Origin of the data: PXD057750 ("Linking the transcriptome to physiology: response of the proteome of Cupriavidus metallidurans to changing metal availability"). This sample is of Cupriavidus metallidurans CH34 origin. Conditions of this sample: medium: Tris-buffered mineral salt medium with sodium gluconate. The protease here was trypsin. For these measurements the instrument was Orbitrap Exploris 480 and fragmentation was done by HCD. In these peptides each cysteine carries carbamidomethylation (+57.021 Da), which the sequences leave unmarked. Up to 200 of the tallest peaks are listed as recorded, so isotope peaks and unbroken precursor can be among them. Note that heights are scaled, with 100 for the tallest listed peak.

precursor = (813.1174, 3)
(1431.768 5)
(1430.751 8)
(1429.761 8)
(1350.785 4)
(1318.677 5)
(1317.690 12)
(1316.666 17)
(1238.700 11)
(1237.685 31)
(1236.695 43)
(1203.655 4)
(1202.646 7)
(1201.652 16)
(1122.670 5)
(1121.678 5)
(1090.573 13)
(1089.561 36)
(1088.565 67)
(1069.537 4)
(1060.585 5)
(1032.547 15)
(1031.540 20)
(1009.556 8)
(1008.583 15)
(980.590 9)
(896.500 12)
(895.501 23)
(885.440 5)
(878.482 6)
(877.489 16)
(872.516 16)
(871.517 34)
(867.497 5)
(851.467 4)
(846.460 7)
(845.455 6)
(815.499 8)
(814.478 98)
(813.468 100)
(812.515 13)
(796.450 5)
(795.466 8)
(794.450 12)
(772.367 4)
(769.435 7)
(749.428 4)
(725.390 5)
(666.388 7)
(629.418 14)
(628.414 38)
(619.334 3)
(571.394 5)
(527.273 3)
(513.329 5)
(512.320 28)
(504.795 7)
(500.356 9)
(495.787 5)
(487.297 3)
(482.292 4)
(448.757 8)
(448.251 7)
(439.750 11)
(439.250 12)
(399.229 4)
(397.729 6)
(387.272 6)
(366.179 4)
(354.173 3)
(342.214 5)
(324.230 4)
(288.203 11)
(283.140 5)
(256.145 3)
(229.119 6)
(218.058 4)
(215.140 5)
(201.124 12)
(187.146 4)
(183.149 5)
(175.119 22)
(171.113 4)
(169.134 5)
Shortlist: {"IRLEPGQTLLDIGCGWGALVLR": "99%"}
Modifications: only the fixed ones
Calculated monoisotopic mass: 2436.3311 Da
Error: -0.3 ppm
Share of listed intensity explained: 59%
Taxon: Cupriavidus metallidurans
Measured neutral mass: 2436.330 Da
Stretches of unproven order: I1-E4, P5-G6, G15-W16
Peaks accounted for: internal IG at 171.113 | y1+ at 175.119 | internal TL-CO at 187.146 | internal LD-CO at 201.124 | internal TL at 215.140 | internal GC at 218.058 | internal LD at 229.119 | internal PGQ at 283.140 | y2+ at 288.203 | y3+ at 387.272 | b7++ at 397.729 | b8-H2O++ at 439.250 | b8-H2O++ isotope at 439.750 | b8++ at 448.251 | b8++ isotope at 448.757 | b9-H2O++ at 495.787 | y4+ at 500.356 | b9++ at 504.795 | b4+ at 512.320 | y5+ at 571.394 | y6+ at 628.414 | y6+ isotope at 629.418 | b6+ at 666.388 | b7+ at 794.450 | y8+ at 871.517 | y8+ isotope at 872.516 | b8-H2O+ at 877.489 | b8+ at 895.501 | b8+ isotope at 896.500 | a9+ at 980.590 | b9+ at 1008.583 | y9+ at 1031.540 | y9+ isotope at 1032.547 | y10+ at 1088.565 | y10+ isotope at 1089.561 | y10+ 2nd isotope at 1090.573 | b10+ at 1121.678 | y11+ at 1201.652 | y11+ isotope at 1202.646 | y11+ 2nd isotope at 1203.655 | b11+ at 1236.695 | y12+ at 1316.666 | y13+ at 1429.761